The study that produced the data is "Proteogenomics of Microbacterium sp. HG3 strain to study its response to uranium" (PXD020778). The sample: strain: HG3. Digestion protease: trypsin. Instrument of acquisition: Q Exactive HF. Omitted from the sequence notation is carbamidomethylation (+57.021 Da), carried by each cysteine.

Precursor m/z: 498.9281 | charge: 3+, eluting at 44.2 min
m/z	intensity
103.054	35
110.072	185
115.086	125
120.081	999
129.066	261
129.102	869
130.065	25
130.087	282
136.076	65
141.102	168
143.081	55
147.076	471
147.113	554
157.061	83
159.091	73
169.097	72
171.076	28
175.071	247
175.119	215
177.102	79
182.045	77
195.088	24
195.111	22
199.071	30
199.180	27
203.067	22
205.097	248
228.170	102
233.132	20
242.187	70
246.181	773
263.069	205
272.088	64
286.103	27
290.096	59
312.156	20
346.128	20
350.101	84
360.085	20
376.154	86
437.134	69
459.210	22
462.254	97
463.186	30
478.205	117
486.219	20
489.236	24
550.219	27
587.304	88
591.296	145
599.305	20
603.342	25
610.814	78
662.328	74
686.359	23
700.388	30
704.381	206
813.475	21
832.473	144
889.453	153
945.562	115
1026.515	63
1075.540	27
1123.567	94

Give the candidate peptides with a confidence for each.
SSDM[Oxidation]ILKLETDVK, probability 0.99

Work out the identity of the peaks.
147.113 is y1, 246.181 is y2, 462.254 is y4, 591.296 is y5, 704.381 is y6, 832.473 is y7, 945.562 is y8, 603.342 is y10++, 175.071 is b2, 290.096 is b3, 437.134 is b4, 550.219 is b5, 129.102 is y1-H2O, 130.087 is y1-NH3, 228.170 is y2-H2O, 157.061 is b2-H2O, 272.088 is b3-H2O, 486.219 is b5-CH4SO, 599.305 is b6-CH4SO, 147.076 is a2, 350.101 is int(SDM[Oxidation]), 376.154 is int(DM[Oxidation]I), 459.210 is int(LETD), 463.186 is int(SDM[Oxidation]I), 489.236 is int(DM[Oxidation]IL)
Another precursor seems to contribute: FGAPPHGGIALGMDR, 3+, precursor 499.25. Ions: 175.119 is y1, 205.097 is b2, 478.205 is y4, 662.328 is y6, 889.453 is y9, 1026.515 is y10, 1123.567 is y11